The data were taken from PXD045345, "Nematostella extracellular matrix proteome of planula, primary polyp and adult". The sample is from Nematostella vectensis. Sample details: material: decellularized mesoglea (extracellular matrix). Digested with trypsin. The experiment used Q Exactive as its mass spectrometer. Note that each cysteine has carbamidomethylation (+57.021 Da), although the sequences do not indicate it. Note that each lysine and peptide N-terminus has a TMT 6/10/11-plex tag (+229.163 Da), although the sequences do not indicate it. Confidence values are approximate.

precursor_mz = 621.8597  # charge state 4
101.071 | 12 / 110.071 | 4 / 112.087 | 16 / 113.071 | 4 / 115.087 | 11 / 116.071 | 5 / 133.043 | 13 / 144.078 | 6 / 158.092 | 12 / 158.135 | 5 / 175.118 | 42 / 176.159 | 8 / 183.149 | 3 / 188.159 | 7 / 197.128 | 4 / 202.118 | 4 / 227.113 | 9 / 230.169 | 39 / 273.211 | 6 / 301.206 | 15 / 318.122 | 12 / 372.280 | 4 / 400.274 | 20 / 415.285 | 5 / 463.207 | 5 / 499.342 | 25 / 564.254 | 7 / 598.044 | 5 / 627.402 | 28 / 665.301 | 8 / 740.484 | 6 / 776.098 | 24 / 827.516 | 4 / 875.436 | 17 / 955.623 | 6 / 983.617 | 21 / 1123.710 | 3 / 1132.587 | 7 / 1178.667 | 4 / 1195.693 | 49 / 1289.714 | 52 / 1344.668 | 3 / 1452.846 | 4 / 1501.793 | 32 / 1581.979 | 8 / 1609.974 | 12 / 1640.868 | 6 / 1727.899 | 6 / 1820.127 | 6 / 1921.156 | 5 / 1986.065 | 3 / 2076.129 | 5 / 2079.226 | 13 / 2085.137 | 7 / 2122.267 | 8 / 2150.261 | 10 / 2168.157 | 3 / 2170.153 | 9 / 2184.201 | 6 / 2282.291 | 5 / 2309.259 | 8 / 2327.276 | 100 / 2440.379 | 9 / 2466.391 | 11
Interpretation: AVVQISRPDGKPLTTGACR, probability 0.99
Elemental formula: C101[13C]8H188N30[15N]2O31S | Backbone bonds with an ion: 15 of 18 | From protein: Laminin subunit beta-1 (NEMVEDRAFT_v1g187372, A7S9X8) | Position in protein: 608-626 | Precursor neutral mass: 2483.410 Da | Residues the ladder does not order: P8-D9, G10-K11, P12-L13
Interpreted peaks:
imm(Q): 101.071
imm(R-NH3): 112.087
imm(C(cam)): 133.043
y1-NH3: 158.092
y1: 175.118
tag ion: 230.169
a1: 273.211
b1: 301.206
y2-NH3: 318.122
a2: 372.280
b2: 400.274
GK internal: 415.285
y4: 463.207
b3: 499.342
y5: 564.254
b4: 627.402
y6: 665.301
b5: 740.484
b6: 827.516
y8: 875.436
a7: 955.623
b7: 983.617
b9-NH3: 1178.667
b9: 1195.693
y10: 1289.714
y12: 1501.793
a11: 1581.979
b11: 1609.974
y13-NH3: 1640.868
y14-NH3: 1727.899
b14: 1921.156
y16: 1986.065
b16: 2079.226
y17: 2085.137
a17: 2122.267
b17: 2150.261
y18: 2184.201